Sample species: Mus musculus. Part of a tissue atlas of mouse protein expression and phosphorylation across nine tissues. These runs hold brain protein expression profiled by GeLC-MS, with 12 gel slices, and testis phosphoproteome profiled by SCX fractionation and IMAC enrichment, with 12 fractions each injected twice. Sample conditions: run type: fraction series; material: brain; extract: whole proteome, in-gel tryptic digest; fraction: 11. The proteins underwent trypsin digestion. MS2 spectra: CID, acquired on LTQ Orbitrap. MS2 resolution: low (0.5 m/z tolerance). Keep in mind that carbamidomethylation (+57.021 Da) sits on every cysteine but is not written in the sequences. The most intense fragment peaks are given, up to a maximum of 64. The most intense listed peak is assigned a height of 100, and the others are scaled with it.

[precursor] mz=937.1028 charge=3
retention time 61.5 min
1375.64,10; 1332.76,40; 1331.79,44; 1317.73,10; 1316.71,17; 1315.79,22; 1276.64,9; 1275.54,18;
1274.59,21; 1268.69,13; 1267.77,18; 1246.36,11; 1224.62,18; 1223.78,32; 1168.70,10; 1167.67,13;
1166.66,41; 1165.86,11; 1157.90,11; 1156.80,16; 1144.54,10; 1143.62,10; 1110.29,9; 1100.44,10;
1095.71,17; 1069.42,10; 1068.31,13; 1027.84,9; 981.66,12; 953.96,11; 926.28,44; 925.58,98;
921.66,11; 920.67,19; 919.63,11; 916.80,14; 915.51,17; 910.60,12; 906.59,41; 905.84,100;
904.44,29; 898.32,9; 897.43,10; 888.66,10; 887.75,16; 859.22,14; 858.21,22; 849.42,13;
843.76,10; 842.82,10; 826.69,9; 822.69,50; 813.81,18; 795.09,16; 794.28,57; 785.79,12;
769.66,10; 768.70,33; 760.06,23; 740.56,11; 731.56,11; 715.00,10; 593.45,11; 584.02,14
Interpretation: no reliable match